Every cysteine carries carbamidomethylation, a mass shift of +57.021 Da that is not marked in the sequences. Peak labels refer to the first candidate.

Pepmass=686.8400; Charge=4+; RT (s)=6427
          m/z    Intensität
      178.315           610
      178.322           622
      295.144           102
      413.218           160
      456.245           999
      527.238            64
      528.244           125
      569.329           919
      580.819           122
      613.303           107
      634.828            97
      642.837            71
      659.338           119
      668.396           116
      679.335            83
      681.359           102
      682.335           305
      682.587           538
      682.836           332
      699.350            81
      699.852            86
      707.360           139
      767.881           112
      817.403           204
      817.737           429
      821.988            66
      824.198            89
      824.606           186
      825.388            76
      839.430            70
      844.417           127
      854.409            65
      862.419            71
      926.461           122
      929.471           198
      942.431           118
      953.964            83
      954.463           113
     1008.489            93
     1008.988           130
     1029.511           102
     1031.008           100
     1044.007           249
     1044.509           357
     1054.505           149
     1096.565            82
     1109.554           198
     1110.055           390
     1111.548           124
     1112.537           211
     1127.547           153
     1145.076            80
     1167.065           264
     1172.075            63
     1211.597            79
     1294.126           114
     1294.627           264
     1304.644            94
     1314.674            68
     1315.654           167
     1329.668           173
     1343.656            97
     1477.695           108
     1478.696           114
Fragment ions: 682.587 precursor-NH3⁴⁺ | 817.737 y22³⁺ 13C | 1110.055 z20²⁺ 13C | 1044.509 c19²⁺ 13C | 682.836 precursor-NH3⁴⁺ 13C | 682.335 precursor-H2O⁴⁺ | 1167.065 z21²⁺ | 1294.627 c23²⁺ 13C | 1044.007 c19²⁺ | 1112.537 c20²⁺ | 817.403 y22³⁺ | 929.471 z8 | 1109.554 z20²⁺ | 413.218 c3 | 707.360 y12²⁺ | 1008.988 c18²⁺ 13C | 844.417 c15²⁺ | 528.244 c4 | 926.461 c8 | 659.338 z5 | 1294.126 c23²⁺ | 1478.696 c13 13C | 954.463 z17²⁺ 13C | 767.881 z13²⁺ | 1477.695 c13 | 613.303 y22⁴⁺ | 295.144 b2 | 634.828 z11²⁺ | 1008.489 c18²⁺ | 699.852 z12²⁺ 13C | 953.964 z17²⁺ | 1096.565 c10 | 699.350 z12²⁺ | 1211.597 c11 | 825.388 z14²⁺ | 642.837 y11²⁺ | 839.430 c7 | 527.238 c4-H
Call: FFTDTPLSLGDHELPEAQAHYISR
Probability: 50%
Competing matches: FFTDTPLSIGDHELPEAQAHYISR (50%)
Neutral mass: 2743.331 Da

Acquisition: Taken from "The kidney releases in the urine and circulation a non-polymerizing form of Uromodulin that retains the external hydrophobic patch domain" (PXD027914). Experimental condition: organism: Homo sapiens; method: Orbitrap Fusion Lumos, trypsin digest, EThcD. Protease: trypsin. Peptide fragmentation: EThcD.